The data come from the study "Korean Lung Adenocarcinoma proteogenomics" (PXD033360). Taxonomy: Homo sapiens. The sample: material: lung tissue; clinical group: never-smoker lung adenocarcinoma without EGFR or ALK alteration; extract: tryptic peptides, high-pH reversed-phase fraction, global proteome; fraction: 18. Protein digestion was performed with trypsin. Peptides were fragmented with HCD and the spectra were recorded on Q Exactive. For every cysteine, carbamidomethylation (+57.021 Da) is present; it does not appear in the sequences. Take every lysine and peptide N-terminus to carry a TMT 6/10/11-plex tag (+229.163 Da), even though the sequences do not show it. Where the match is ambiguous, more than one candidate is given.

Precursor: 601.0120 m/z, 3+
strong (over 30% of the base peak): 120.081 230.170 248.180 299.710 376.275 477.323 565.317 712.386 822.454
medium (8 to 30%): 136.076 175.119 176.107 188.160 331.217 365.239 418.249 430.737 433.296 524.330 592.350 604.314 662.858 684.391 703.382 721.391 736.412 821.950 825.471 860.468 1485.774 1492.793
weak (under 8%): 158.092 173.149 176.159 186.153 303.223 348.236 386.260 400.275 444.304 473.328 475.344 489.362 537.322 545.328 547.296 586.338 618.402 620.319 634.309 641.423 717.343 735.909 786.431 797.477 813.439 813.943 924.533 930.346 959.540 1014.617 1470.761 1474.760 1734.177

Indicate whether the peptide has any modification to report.
No modifications to list.

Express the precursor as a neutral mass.
Take the m/z, subtract 1.00728, multiply what remains by 3, and you get 1800.014 Da.

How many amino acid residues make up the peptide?
Residues: 11.

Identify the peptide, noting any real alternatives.
TSFFLVREDTK (prob. 0.99)

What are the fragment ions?
y(1) +K	376.275
y(2) +T	477.323
y(3) +D	592.350
y(4) +E	721.391
y(7)++ +LVR	545.328
y(10)++ +SFF	735.909
b(1) +T	331.217
b(2) +S	418.249
b(3) +F	565.317
b(4) +F	712.386
b(5) +L	825.471
b(6) +V	924.533
b(9)++ +RED	662.858
y(4)-H2O	703.382
y(5)-NH3	860.468
y(5)-NH3++	430.737
y(6)-NH3	959.540
a(1)	303.223
a(3)	537.322
a(4)	684.391
a(5)	797.477
imm(F)	120.081
whole tag	230.170

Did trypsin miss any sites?
Uncut after R7; total 1.